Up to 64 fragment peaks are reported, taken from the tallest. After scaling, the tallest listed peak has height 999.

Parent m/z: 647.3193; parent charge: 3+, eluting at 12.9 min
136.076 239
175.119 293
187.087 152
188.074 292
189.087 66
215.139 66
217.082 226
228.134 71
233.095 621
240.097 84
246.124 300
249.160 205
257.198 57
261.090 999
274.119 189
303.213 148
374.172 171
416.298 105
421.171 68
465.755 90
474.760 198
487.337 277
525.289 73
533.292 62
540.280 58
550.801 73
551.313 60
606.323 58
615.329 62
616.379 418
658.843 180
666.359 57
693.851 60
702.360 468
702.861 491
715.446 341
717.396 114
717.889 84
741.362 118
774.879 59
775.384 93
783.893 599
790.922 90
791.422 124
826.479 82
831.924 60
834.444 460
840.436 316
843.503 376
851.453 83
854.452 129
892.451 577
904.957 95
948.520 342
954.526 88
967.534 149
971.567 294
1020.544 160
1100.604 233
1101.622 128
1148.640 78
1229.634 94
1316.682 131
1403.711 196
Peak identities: 261.090 (b2) | 233.095 (a2) | 783.893 (y13²⁺) | 702.861 (y12²⁺ iso1) | 702.360 (y12²⁺) | 616.379 (y5) | 843.503 (y7) | 715.446 (y6) | 840.436 (y14²⁺) | 971.567 (y8) | 175.119 (y1) | 487.337 (y4) | 136.076 (Y immonium) | 1100.604 (y9) | 217.082 (int(SE)) | 1403.711 (y12) | 658.843 (y11²⁺) | 374.172 (b3) | 303.213 (y2) | 1316.682 (y11) | 416.298 (y3) | 904.957 (y15²⁺) | 1229.634 (y10) | 775.384 (y13-NH3²⁺) | 954.526 (y8-NH3) | 826.479 (y7-NH3) | 550.801 (y9²⁺) | 228.134 (int(QV)) | 189.087 (int(SE-CO)) | 615.329 (y10²⁺) | 693.851 (y12-NH3²⁺) | 831.924 (y14-NH3²⁺) | 774.879 (y13-H2O²⁺) | 606.323 (y10-H2O²⁺)
Putative peptide: MEIYSSEEQQVEAIKR
Match confidence: very high
PTMs: none | Calculated mass: 1938.9357 Da | Matched intensity: 64% | Backbone bonds with an ion: 15 of 15 | Observed mass: 1938.936 Da

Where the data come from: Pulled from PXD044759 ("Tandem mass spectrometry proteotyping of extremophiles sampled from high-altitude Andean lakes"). Environmental isolates cultivated from high-altitude Andean lakes were identified by tandem mass spectrometry proteotyping and compared with 16S rRNA gene sequencing. This dataset holds the shotgun proteome of isolate SS13, a potential new genus related to Chromatiaceae/Alteromonadaceae, searched against a Rheinheimera pan-proteome and its own genome-derived database. Experimental condition: organism: unclassified Chromatiaceae bacterium; strain: isolate SS13; material: cells. The protease used was trypsin. MS/MS acquired on Q Exactive HF.